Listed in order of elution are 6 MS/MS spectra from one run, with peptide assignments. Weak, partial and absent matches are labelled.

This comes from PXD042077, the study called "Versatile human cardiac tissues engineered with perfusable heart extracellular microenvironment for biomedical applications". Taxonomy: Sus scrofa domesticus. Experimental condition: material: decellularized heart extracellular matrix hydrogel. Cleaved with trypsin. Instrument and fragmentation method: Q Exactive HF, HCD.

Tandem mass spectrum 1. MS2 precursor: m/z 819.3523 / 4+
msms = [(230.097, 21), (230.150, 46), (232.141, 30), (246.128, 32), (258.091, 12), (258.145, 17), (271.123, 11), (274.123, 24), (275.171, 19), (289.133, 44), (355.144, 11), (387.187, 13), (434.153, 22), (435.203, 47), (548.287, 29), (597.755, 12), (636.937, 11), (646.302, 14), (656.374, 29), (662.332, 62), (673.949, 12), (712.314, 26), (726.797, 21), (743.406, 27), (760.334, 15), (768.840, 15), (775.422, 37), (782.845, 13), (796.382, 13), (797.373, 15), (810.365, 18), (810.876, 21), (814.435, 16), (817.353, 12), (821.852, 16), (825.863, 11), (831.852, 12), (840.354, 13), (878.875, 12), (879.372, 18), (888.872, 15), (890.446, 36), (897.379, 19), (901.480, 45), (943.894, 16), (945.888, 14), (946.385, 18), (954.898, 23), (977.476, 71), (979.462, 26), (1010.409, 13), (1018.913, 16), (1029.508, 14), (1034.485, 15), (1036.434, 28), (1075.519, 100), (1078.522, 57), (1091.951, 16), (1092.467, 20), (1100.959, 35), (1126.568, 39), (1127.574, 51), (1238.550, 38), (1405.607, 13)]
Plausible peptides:
1) C(+57.02)PPGFTQH(+57.02)HTAC(+57.02)IDNNEC(+57.02)TSDINLC(+57.02)GAK: very low, 35%
2) C(+57.02)PPGFTQHH(+57.02)TAC(+57.02)IDNNEC(+57.02)TSDINLC(+57.02)GAK: very low, 35%
Positional isomers that this scan does not fully resolve.
Marked peaks, assuming the first: y9 = 977.476, y6 = 662.332, y10 = 1078.522, y4 = 435.203, y11 = 1238.550, y7 = 775.422, y8 = 890.446, y5 = 548.287, a2 = 230.097, b15++ = 897.379, y3 = 275.171, b16-NH3++ isotope = 946.385, y3-NH3 = 258.145, b17++ = 1018.913, b15-NH3++ = 888.872, b16-NH3++ = 945.888, b14++ = 840.354, b13++ = 782.845, b17-NH3++ = 1010.409, b2 = 258.091, b14-NH3++ = 831.852, b3 = 355.144

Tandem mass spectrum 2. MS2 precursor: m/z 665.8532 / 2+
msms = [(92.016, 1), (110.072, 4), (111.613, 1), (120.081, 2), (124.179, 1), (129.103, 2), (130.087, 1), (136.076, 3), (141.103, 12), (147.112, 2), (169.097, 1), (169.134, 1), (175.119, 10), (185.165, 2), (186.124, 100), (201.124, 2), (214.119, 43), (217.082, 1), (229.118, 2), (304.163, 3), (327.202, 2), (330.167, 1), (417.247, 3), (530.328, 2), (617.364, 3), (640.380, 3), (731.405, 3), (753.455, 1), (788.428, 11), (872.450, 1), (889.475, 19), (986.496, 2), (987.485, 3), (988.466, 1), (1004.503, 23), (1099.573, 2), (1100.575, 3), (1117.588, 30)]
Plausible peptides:
1) (+57.02)-GVIDTGNSLIER: medium, 70%
Marked peaks: a2 = 186.124, b2 = 214.119, y10 = 1117.588, y9 = 1004.503, y8 = 889.475, y7 = 788.428, y1 = 175.119, y2 = 304.163, y3 = 417.247, y10-H2O isotope = 1100.575, y9-NH3 = 987.485, y6 = 731.405, y5 = 617.364, internal ID = 229.118, b3 = 327.202, y9-H2O = 986.496, y10-H2O = 1099.573, y4 = 530.328, internal SL = 201.124, internal DT = 217.082, y8-NH3 = 872.450, internal IDT = 330.167

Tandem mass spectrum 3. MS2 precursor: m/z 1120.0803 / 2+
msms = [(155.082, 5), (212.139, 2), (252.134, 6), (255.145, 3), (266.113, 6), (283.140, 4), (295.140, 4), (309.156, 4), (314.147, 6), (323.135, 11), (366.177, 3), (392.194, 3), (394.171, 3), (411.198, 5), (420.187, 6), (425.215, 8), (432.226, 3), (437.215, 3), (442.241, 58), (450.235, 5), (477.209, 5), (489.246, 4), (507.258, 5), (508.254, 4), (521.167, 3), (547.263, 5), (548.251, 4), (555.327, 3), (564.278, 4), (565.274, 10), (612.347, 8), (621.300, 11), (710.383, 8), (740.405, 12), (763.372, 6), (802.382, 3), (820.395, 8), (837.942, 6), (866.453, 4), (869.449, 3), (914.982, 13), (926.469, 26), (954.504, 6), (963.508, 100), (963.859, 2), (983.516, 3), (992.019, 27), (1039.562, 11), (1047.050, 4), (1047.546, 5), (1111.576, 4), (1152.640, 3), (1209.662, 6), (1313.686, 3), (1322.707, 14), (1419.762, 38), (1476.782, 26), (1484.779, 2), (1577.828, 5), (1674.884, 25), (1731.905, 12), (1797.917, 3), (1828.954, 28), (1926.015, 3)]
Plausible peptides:
1) GAQGPPGPTGPP(+15.99)GLIGEQGIP(+15.99)GPR: medium, 75%
Marked peaks: y20++ = 963.508, y4 = 442.241, y14 = 1419.762, y19 = 1828.954, y21++ = 992.019, y15 = 1476.782, y9 = 926.469, y17 = 1674.884, y13 = 1322.707, y19++ = 914.982, y7 = 740.405, y18 = 1731.905, y10 = 1039.562, b7 = 565.274, y4-NH3 = 425.215, y6 = 612.347, y14++ = 710.383, b10 = 820.395, b4 = 314.147, internal GPP = 252.134, y17++ = 837.942, y12 = 1209.662, b9 = 763.372, y20-H2O++ = 954.504, internal PPGPTG = 507.258, y22-H2O++ isotope = 1047.546, internal GP = 155.082, b7-H2O = 547.263, y16 = 1577.828, internal PPGPT = 450.235, b5 = 411.198, b6 = 508.254, internal GPPG = 309.156, b7-NH3 = 548.251, internal QGP = 283.140, y18++ = 866.453, y22-H2O++ = 1047.050, b10-H2O = 802.382, y11 = 1152.640, y5 = 555.327, y20 = 1926.015, b15 = 1313.686, b20 = 1797.917, b5-NH3 = 394.171, y2-NH3 = 255.145, y8 = 869.449

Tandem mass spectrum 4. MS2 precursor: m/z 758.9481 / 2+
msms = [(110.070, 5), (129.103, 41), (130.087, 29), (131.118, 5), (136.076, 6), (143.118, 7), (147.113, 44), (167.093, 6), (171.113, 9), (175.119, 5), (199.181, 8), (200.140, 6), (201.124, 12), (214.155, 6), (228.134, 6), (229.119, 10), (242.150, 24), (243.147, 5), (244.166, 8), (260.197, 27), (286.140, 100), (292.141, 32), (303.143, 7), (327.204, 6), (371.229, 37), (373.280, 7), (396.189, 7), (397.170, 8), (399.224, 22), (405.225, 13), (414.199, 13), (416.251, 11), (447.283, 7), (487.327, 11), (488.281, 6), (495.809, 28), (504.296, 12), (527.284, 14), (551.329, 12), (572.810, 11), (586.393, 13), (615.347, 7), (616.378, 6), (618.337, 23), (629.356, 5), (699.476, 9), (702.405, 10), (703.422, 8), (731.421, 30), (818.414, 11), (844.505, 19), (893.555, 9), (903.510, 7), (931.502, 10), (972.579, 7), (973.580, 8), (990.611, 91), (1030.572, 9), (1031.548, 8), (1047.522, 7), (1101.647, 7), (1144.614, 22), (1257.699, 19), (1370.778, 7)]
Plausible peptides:
1) IGDLQPH(+57.02)IVNLLK: fairly high, 90%
Modifications: carbamidomethylation on H7
Molecular formula: C69H117N19O19
Calculated mass: 1515.8773 Da
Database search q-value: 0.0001
Residues the ladder does not order: none
Marked peaks: b3 = 286.140, y8 = 990.611, y1 = 147.113, y1-H2O = 129.103, a4 = 371.229, internal PH(+57.02) = 292.141, internal PH(+57.02)IVNL = 731.421, y1-NH3 = 130.087, y8++ = 495.809, y2 = 260.197, internal LQ = 242.150, internal PH(+57.02)IVN = 618.337, b10 = 1144.614, b4 = 399.224, b11 = 1257.699, b5 = 527.284, y5 = 586.393, internal PH(+57.02)I = 405.225, internal GDLQ = 414.199, internal DL-CO = 201.124, y9-NH3++ = 551.329, internal PH(+57.02)IV = 504.296, b10++ = 572.810, b7 = 818.414, y4 = 487.327, b8 = 931.502, y12++ = 702.405, internal DL = 229.119, b9 = 1030.572, y6 = 699.476, b2 = 171.113, y7 = 893.555, y8-NH3 = 973.580, y7++ = 447.283, y9-NH3 = 1101.647, a2 = 143.118, b12 = 1370.778, y3 = 373.280, a8 = 903.510, internal LQ-CO = 214.155, internal NL-CO = 200.140, y10++ = 616.378, internal IVN = 327.204, internal NL = 228.134, imm(H) = 110.070, b11++ = 629.356

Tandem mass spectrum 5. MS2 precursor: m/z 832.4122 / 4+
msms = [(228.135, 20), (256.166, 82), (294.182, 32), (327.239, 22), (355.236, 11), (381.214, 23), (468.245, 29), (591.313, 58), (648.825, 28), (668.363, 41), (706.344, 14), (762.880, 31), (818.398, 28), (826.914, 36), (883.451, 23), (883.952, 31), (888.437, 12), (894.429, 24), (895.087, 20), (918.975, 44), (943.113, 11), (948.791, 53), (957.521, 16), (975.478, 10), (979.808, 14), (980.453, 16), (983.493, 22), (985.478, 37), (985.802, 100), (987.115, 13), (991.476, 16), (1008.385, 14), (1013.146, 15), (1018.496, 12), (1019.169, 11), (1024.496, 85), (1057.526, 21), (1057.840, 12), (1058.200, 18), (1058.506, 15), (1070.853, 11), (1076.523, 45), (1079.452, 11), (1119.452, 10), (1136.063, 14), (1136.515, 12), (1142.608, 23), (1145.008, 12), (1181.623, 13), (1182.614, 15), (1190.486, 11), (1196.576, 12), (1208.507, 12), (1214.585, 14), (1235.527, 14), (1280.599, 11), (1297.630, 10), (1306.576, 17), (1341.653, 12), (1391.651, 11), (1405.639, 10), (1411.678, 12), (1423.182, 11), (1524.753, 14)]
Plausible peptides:
1) VGVVQYSH(+57.02)EGTFEAIQLDDERIDSLSSFK: medium, 65%
2) VGVVQYSHE(+57.02)GTFEAIQLDDERIDSLSSFK: very low, 5%
Positional isomers that this scan does not fully resolve.
Marked peaks, assuming the first: y26+++ = 1024.496, b3 = 256.166, y10++ = 591.313, y24+++ = 948.791, y28+++ = 1076.523, y16++ = 918.975, y6 = 668.363, y14++ = 826.914, y2 = 294.182, y15++ isotope = 883.952, y13++ = 762.880, y4 = 468.245, y11++ = 648.825, y14-NH3++ = 818.398, y23+++ = 894.429, y3 = 381.214, y15++ = 883.451, y17++ = 983.493, a4 = 327.239, y27+++ = 1057.526, internal VQ = 228.135, y25+++ = 991.476, y12++ = 706.344, y13 = 1524.753, b11 = 1214.585, y20++ = 1136.063, y10 = 1181.623, y12 = 1411.678, b11-H2O = 1196.576, b4 = 355.236, y22++ = 1297.630

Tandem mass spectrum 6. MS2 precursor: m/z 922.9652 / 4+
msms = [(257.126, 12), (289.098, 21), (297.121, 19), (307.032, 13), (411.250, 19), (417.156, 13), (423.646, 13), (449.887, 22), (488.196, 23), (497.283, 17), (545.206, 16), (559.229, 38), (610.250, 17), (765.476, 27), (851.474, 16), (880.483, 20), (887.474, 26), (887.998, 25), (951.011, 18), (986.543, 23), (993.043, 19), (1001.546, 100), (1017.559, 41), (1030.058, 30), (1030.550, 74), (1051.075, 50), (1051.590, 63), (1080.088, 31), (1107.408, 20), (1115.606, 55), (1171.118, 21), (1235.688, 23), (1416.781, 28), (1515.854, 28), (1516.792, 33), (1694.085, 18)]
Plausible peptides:
1) (+57.02)-AC(+57.02)QAATDDSELLQQVSAAASVVSQALHDLLQHVR: low, 40%
Marked peaks: y19++ = 1001.546, y20++ = 1051.075, y8 = 1017.559, b5 = 559.229, y12 = 1416.781, y13 = 1515.854, y6 = 765.476, y23++ = 1235.688, b4 = 488.196, b2 = 289.098, y7 = 880.483, y19-NH3++ = 993.043, y3 = 411.250, y15++ = 851.474, b3 = 417.156, internal QQ = 257.126